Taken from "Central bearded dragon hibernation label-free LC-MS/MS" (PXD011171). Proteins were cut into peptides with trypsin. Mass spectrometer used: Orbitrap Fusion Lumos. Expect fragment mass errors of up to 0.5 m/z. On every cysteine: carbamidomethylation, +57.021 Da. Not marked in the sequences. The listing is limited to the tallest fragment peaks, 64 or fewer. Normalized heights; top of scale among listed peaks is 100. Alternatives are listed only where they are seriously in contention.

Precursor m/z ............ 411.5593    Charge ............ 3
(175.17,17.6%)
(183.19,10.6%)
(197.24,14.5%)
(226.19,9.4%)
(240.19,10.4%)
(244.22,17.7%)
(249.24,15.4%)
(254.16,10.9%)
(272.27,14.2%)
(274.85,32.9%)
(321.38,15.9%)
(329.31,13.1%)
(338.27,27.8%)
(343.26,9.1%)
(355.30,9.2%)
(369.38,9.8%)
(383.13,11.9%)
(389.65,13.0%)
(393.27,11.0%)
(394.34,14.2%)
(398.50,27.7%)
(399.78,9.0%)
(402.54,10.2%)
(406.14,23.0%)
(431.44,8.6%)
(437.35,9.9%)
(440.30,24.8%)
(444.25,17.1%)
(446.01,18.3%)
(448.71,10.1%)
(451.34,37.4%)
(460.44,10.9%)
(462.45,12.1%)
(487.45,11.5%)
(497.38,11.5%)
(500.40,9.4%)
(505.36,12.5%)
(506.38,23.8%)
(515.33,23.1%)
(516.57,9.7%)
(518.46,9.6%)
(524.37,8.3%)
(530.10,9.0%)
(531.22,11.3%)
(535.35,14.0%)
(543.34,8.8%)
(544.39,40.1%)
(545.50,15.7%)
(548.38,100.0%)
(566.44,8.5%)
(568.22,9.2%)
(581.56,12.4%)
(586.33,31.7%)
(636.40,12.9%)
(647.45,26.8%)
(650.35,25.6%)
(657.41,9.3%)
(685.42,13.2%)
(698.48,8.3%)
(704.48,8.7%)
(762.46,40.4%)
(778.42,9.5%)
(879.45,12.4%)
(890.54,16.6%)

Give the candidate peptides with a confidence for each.
ATAVVIYNEPR
Assignment confidence: 0.98

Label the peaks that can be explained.
175.17 is y1; 226.19 is b3-H2O; 244.22 is b3; 272.27 is y2; 343.26 is b4; 446.01 is y7++; 515.33 is y4; 530.10 is b10++; 581.56 is y10++; 890.54 is y7

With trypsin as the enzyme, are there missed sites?
No, none.

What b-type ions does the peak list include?
b3, b4 and b10.